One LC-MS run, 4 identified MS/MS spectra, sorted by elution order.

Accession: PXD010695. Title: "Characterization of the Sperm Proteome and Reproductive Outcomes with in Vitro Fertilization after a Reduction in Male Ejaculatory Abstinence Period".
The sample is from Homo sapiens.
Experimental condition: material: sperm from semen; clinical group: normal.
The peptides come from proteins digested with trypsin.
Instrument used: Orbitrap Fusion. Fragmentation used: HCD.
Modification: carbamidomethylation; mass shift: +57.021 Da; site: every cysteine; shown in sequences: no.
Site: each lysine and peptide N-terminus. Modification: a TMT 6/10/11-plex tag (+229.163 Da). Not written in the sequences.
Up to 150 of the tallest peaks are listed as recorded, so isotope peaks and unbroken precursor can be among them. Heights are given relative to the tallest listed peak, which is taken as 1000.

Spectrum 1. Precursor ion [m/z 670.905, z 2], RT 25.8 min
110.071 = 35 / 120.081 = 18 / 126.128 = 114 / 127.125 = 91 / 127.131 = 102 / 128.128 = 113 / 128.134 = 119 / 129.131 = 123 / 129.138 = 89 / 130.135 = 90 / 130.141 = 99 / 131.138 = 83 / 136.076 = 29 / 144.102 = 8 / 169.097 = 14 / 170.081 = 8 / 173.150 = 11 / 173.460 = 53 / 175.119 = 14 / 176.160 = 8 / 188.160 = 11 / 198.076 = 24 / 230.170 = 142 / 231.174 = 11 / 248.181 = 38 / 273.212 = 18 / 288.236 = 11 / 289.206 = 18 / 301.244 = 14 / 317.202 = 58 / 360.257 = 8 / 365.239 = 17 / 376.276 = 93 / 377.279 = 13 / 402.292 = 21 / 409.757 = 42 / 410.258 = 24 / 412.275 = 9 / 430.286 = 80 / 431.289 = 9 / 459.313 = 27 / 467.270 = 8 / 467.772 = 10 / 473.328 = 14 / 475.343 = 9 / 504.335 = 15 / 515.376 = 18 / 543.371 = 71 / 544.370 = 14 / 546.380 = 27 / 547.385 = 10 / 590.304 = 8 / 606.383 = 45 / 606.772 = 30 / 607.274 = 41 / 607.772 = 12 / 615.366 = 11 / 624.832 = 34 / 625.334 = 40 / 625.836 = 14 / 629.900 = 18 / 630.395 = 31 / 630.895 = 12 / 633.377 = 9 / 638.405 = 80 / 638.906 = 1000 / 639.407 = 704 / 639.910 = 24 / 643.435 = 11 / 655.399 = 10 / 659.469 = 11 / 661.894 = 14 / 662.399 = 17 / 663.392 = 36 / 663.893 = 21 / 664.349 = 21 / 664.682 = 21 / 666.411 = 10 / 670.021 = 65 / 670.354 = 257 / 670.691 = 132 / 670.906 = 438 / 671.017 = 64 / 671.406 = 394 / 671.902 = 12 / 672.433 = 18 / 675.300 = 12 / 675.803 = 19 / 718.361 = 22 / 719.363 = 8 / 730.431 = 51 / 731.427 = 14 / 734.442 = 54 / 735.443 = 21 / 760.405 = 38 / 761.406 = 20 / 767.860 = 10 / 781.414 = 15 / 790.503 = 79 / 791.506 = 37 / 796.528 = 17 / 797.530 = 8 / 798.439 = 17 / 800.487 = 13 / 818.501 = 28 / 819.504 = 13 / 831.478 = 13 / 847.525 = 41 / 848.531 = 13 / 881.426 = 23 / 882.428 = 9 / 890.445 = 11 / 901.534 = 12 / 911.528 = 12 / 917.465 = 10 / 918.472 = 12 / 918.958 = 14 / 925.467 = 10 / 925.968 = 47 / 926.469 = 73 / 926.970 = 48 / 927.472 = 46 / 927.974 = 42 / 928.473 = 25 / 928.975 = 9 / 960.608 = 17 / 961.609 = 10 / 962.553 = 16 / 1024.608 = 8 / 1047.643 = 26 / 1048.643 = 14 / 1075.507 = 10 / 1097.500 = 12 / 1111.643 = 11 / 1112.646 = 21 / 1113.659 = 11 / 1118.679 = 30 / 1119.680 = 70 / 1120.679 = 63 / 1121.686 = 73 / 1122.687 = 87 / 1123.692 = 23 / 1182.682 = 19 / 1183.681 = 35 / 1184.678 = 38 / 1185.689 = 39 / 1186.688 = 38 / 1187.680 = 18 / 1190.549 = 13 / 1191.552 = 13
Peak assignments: y1 +K (376.28), y4 +QFM[Oxidation] (798.44), y5 +I (911.53), y6 +L (1024.61), b1 +S (317.20), b2 +L (430.29), b3 +I (543.37), b5 +QF (818.50), y2-64 (459.31), y3-64 (606.38), y4-64 (734.44), y4-17 (781.41), y5-64 (847.53), y6-64 (960.61), b2-18 (412.28), b5-18 (800.49), b6-64 (901.53), a1 (289.21), a2 (402.29), a3 (515.38), a5 (790.50), precursor-64(2+) (638.91), precursor-18(2+) (661.89), precursor(2+) (670.91), immonium F (120.08), cleaved tag (230.17), reporter (126.13), reporter (127.13), reporter (127.13), reporter (128.13), reporter (128.13), reporter (129.13), reporter (129.14), reporter (130.14), reporter (130.14), reporter (131.14), cleaved tag 13C (231.17), y1 13C (377.28), b2 13C (431.29), b3 13C (544.37), precursor-64(2+) 13C (639.41), precursor-64(2+) 13C2 (639.91), precursor-18(2+) 13C (662.40), precursor(2+) 13C (671.41), precursor(2+) 13C2 (671.90), y4-64 13C (735.44), a5 13C (791.51), b5 13C (819.50), y5-64 13C (848.53), y6-64 13C (961.61)
Likeliest peptide: SLIQFM[Oxidation]K (probable)
Formula: C56[13C]8H107N11[15N]2O15S
Matched intensity: 63%
Organism: Homo sapiens

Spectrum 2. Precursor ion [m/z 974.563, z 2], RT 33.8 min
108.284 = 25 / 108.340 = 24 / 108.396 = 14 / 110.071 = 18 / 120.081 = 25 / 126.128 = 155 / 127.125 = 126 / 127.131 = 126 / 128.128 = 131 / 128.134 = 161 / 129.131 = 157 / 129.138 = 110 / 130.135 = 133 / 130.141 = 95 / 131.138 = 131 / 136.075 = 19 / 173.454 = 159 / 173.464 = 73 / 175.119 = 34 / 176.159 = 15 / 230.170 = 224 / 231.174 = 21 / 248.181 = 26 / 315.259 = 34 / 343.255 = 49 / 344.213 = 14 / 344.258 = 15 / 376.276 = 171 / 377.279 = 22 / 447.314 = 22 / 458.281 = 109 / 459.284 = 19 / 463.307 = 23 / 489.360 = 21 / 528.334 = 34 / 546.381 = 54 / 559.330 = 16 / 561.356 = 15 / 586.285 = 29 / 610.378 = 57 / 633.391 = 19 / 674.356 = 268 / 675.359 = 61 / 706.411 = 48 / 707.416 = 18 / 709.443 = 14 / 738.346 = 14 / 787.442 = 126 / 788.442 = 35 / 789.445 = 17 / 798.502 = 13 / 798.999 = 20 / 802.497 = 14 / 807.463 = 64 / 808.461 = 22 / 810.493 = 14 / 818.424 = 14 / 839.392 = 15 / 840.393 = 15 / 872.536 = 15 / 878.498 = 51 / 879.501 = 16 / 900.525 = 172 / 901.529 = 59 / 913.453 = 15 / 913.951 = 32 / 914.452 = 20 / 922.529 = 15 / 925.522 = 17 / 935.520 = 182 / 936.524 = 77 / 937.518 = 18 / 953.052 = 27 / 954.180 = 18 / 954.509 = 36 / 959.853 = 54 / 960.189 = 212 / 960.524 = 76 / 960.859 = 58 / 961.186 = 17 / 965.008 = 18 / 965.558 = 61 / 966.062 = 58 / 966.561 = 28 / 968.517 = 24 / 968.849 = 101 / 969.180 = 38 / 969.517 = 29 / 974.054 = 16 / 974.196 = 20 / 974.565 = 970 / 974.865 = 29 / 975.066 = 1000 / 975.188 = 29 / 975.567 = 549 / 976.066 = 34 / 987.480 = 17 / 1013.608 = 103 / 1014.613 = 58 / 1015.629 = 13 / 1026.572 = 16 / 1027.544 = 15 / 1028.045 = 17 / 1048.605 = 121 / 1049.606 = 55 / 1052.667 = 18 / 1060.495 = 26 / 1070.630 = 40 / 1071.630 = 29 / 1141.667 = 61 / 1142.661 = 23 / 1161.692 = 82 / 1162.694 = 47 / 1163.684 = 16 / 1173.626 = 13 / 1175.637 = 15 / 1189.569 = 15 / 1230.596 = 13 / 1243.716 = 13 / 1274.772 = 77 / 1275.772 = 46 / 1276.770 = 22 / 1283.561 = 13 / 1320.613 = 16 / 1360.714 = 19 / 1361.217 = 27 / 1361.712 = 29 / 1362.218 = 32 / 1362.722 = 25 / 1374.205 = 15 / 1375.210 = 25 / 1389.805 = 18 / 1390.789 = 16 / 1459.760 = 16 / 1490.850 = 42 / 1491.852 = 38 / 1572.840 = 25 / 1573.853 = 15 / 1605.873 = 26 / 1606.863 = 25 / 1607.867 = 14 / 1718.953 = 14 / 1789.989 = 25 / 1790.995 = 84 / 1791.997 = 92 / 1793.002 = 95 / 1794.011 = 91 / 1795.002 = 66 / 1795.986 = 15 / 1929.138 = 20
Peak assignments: y1 +K (376.28), y2 +L (489.36), y3 +G (546.38), y4 +C (706.41), y5 +T (807.46), y6 +A (878.50), y7 +G (935.52), y8 +L (1048.61), y9 +L (1161.69), y10 +I (1274.77), y11 +D (1389.81), y12 +T (1490.85), y13 +D (1605.87), b1 +L (343.26), b2 +D (458.28), b3 +T (559.33), b4 +D (674.36), b5 +I (787.44), b6 +L (900.53), b7 +L (1013.61), b8 +G (1070.63), b9 +A (1141.67), b13 (1572.84), a1 (315.26), a6 (872.54), precursor-18(2+) (965.56), precursor(2+) (974.57), cleaved tag (230.17), reporter (126.13), reporter (127.13), reporter (127.13), reporter (128.13), reporter (128.13), reporter (129.13), reporter (129.14), reporter (130.14), reporter (130.14), reporter (131.14), cleaved tag 13C (231.17), b1 13C (344.26), y1 13C (377.28), b2 13C (459.28), b4 13C (675.36), y4 13C (707.42), b5 13C (788.44), b5 13C2 (789.45), y5 13C (808.46), y6 13C (879.50), b6 13C (901.53), y7 13C (936.52), precursor-18(2+) 13C (966.06), precursor-18(2+) 13C2 (966.56), precursor(2+) 13C (975.07), precursor(2+) 13C2 (975.57), precursor(2+) 13C3 (976.07), b7 13C (1014.61), y8 13C (1049.61), b8 13C (1071.63), b9 13C (1142.66), y9 13C (1162.69), y10 13C (1275.77), y10 13C2 (1276.77), y12 13C (1491.85), b13 13C (1573.85), y13 13C (1606.86), y13 13C2 (1607.87)
Likeliest peptide: LDTDILLGATCGLK (confident)
Formula: C80[13C]8H152N18[15N]2O26S
Matched intensity: 73%
Organism: Homo sapiens

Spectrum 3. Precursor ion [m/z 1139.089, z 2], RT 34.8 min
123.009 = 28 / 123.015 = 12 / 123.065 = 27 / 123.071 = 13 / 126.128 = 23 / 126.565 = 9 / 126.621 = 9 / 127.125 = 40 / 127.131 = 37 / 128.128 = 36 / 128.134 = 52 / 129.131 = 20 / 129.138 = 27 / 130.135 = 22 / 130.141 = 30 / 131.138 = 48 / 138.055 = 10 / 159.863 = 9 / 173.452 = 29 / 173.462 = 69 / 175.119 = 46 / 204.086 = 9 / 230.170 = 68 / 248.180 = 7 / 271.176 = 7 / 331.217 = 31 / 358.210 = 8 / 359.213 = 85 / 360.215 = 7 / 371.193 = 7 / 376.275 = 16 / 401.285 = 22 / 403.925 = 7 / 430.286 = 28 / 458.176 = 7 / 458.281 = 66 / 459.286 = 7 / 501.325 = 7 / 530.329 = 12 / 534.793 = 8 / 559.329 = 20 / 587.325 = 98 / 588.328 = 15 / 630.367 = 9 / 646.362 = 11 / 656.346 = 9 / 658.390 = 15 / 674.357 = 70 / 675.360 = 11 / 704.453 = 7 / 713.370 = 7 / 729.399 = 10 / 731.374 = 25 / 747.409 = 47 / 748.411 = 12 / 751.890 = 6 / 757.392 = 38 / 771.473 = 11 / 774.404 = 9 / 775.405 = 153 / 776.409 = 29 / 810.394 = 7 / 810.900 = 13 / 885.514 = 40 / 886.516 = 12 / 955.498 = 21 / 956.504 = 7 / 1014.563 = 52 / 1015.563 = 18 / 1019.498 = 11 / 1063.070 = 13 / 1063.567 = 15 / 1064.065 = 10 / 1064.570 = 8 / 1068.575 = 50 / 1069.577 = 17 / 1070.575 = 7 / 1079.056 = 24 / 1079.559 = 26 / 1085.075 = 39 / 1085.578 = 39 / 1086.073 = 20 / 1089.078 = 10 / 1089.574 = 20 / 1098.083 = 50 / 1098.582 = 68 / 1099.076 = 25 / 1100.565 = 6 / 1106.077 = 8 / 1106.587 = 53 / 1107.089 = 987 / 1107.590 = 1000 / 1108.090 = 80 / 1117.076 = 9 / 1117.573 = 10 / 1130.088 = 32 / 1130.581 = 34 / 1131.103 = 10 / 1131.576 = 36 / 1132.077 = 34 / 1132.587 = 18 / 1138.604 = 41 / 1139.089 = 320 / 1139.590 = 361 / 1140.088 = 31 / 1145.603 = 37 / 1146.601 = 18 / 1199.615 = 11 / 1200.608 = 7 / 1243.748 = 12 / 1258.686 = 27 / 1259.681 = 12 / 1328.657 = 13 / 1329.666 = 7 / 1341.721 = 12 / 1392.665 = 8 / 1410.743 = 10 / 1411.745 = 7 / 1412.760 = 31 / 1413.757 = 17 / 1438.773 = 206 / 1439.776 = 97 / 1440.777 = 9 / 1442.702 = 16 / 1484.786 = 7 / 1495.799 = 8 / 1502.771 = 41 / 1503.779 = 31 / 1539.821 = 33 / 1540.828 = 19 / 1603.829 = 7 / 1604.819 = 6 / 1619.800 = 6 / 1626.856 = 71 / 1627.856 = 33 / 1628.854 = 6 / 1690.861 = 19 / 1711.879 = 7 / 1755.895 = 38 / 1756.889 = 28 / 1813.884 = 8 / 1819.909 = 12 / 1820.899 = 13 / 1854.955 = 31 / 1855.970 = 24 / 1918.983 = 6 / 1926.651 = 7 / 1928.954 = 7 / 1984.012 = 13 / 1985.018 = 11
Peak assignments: y1 +R (175.12), y3 +LI (401.29), y4 +E (530.33), y5 +Q (658.39), y6 +I (771.47), y7 +N (885.51), y8 +E (1014.56), y9 +M (1145.60), y10 +I (1258.69), y12 +PM[Oxidation] (1502.77), y12(2+) (751.89), y13 +T (1603.83), y14 +S (1690.86), y15 +E (1819.91), y16 +V (1918.98), b1 +E (359.21), b2 +V (458.28), b3 +E (587.33), b4 +S (674.36), b5 +T (775.41), b7 +PM[Oxidation] (1019.50), b10 +IME (1392.67), b12 +NI (1619.80), y2-17 (271.18), y11-64 (1341.72), y12-64 (1438.77), y13-64 (1539.82), y14-64 (1626.86), y15-64 (1755.90), y16-64 (1854.96), b4-18 (656.35), b5-18 (757.39), b7-64 (955.50), b8-64 (1068.58), b9-64 (1199.62), b10-64 (1328.66), b11-64 (1442.70), a1 (331.22), a2 (430.29), a3 (559.33), a4 (646.36), a5 (747.41), precursor-64(2+) (1107.09), precursor-18(2+) (1130.09), precursor(2+) (1139.09), internal IQE (371.19), cleaved tag (230.17), reporter (126.13), reporter (127.13), reporter (127.13), reporter (128.13), reporter (128.13), reporter (129.13), reporter (129.14), reporter (130.14), reporter (130.14), reporter (131.14), b1 13C (360.22), b2 13C (459.29), b3 13C (588.33), b4 13C (675.36), a5 13C (748.41), b5 13C (776.41), y7 13C (886.52), b7-64 13C (956.50), y8 13C (1015.56), b8-64 13C (1069.58), b8-64 13C2 (1070.58), precursor-64(2+) 13C (1107.59), precursor-64(2+) 13C2 (1108.09), precursor-18(2+) 13C (1130.58), precursor(2+) 13C (1139.59), precursor(2+) 13C2 (1140.09), y9 13C (1146.60), b9-64 13C (1200.61), y10 13C (1259.68), b10-64 13C (1329.67), y12-64 13C (1439.78), y12-64 13C2 (1440.78), y12 13C (1503.78), y13-64 13C (1540.83), y13 13C (1604.82), y14-64 13C (1627.86), y14-64 13C2 (1628.85), y15-64 13C (1756.89), y15 13C (1820.90), y16-64 13C (1855.97)
Likeliest peptide: EVESTPM[Oxidation]IMENIQELIR (confident)
Formula: C94[13C]4H166N23[15N]O33S2
Matched intensity: 83%
Organism: Homo sapiens

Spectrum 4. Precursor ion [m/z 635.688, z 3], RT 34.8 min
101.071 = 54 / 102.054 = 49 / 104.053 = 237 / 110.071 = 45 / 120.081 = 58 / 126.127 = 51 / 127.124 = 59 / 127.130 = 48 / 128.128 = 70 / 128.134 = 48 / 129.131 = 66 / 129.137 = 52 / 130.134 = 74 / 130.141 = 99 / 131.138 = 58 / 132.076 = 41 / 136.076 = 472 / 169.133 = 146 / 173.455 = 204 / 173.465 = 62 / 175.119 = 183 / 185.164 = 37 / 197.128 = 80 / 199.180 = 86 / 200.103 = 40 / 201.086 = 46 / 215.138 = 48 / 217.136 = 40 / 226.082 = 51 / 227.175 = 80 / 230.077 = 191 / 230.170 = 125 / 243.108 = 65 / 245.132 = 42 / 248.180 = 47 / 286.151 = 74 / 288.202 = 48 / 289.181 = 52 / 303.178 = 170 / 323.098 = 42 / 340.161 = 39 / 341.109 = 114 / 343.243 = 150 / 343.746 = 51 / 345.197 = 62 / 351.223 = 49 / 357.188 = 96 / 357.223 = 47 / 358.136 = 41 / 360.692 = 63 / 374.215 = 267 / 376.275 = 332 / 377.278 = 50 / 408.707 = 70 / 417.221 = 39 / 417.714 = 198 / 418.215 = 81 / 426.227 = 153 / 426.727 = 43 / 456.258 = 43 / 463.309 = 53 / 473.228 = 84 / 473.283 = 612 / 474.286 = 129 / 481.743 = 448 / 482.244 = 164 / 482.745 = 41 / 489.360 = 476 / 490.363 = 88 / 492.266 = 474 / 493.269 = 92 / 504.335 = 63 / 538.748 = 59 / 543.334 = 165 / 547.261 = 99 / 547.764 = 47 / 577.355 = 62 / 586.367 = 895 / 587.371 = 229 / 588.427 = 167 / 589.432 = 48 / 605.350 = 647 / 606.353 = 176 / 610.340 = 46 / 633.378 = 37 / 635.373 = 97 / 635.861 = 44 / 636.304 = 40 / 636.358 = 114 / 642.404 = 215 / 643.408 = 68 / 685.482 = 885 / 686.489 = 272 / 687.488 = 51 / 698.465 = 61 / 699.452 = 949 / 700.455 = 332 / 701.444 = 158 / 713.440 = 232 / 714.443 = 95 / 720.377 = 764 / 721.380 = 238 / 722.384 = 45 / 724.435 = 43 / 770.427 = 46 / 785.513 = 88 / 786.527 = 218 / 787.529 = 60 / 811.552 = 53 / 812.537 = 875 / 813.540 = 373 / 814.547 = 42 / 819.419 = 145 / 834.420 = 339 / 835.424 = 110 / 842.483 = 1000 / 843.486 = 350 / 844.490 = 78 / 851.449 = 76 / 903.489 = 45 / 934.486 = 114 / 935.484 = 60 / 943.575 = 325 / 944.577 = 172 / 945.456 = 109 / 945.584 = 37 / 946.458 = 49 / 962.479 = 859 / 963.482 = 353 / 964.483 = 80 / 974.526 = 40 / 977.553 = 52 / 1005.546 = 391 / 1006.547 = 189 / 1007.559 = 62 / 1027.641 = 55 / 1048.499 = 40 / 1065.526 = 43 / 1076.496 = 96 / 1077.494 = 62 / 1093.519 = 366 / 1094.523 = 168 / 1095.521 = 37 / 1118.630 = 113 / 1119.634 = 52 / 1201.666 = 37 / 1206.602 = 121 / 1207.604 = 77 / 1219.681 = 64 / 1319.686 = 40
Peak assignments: y1 +R (175.12), y2 +Q (303.18), y3 +A (374.22), y4 +V (473.28), y5 +L (586.37), y6 +L (699.45), y7 +L (812.54), y8 +M (943.58), b1 +D (345.20), b2 +F (492.27), b3 +I (605.35), b4 +D (720.38), b5 +N (834.42), b6 +Q (962.48), b7 +M (1093.52), b8 +L (1206.60), b9 +L (1319.69), y2-17 (286.15), y3-17 (357.19), y4-17 (456.26), b6-17 (945.46), b7-17 (1076.50), a3 (577.36), a6 (934.49), a7 (1065.53), internal LL-28 (199.18), internal AQ (200.10), internal ML-28 (217.14), internal LL (227.18), internal DN (230.08), internal NQ (243.11), internal ML (245.13), internal DNQ (358.14), immonium Q (101.07), immonium M (104.05), immonium F (120.08), cleaved tag (230.17), reporter (126.13), reporter (127.12), reporter (127.13), reporter (128.13), reporter (128.13), reporter (129.13), reporter (129.14), reporter (130.13), reporter (130.14), reporter (131.14), y4 13C (474.29), b2 13C (493.27), y5 13C (587.37), b3 13C (606.35), y6 13C (700.46), b4 13C (721.38), b4 13C2 (722.38), y7 13C (813.54), y7 13C2 (814.55), b5 13C (835.42), a6 13C (935.48), y8 13C (944.58), y8 13C2 (945.58), b6-17 13C (946.46), b6 13C (963.48), b6 13C2 (964.48), b7-17 13C (1077.49), b7 13C (1094.52), b7 13C2 (1095.52), b8 13C (1207.60)
Likeliest peptide: DFIDNQMLLLVAQR (confident)
Formula: C82[13C]4H142N21[15N]O24S
Matched intensity: 55%
Organism: Homo sapiens
Further peaks fit a co-eluting peptide: ALEVAEYLTPVLK (3+, m/z 635.39): y1 (376.28), y2 (489.36), b3 (543.33), y3 (588.43), b4 (642.40), y4 (685.48), b5 (713.44), y5 (786.53), b6 (842.48), b7 (1005.55), b8 (1118.63), b9 (1219.68)